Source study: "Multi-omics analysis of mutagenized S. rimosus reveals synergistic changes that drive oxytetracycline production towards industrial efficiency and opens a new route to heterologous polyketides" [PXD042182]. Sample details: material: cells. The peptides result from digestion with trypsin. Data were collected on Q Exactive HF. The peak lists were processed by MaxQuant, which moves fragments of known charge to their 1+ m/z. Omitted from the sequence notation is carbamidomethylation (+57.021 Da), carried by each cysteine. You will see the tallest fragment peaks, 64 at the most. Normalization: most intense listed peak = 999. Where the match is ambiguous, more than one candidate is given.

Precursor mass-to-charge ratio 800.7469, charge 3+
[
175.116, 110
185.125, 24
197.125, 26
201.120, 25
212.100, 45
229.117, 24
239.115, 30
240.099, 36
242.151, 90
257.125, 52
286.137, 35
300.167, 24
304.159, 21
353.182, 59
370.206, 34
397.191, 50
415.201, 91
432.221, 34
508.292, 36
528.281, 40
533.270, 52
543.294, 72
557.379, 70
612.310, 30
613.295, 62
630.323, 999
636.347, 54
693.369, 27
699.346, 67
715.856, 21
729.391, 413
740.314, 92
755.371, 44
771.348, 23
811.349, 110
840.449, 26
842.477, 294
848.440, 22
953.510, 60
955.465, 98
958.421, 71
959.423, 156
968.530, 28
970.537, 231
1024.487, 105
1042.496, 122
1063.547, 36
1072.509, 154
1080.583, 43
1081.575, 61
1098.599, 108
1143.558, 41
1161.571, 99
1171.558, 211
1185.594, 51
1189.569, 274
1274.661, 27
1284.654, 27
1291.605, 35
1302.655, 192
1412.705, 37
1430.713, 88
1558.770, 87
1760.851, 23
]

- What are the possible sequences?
  ALSVHQGFDSFLQQLVPTAGER (confidence 99%)

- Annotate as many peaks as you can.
  y2+ 304.159
y4+ 432.221
y5+ 533.270
y6+ 630.323
y7+ 729.391
y8+ 842.477
y9+ 970.537
y10+ 1098.599
b5+ 508.292
b6+ 636.347
b7+ 693.369
b8+ 840.449
b9+ 955.465
b10+ 1042.496
b11+ 1189.569
b12+ 1302.655
b13+ 1430.713
b13++ 715.856
b14+ 1558.770
y6-H2O+ 612.310
y6-NH3+ 613.295
y9-NH3+ 953.510
y10-H2O+ 1080.583
y10-NH3+ 1081.575
b10-H2O+ 1024.487
b11-H2O+ 1171.558
b12-H2O+ 1284.654
b13-H2O+ 1412.705
a11+ 1161.571
a12+ 1274.661
internal LQ 242.151
internal QQ 257.125

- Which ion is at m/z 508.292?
  At m/z 508.292 the ion is b5+, which denotes the first 5 residues (ALSVH), charge 1+.

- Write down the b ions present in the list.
  b5, b6, b7, b8, b9, b10, b11, b12, b13 and b14.

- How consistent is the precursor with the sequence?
  Since the calculated m/z is 800.7484, the error works out to -1.9 ppm.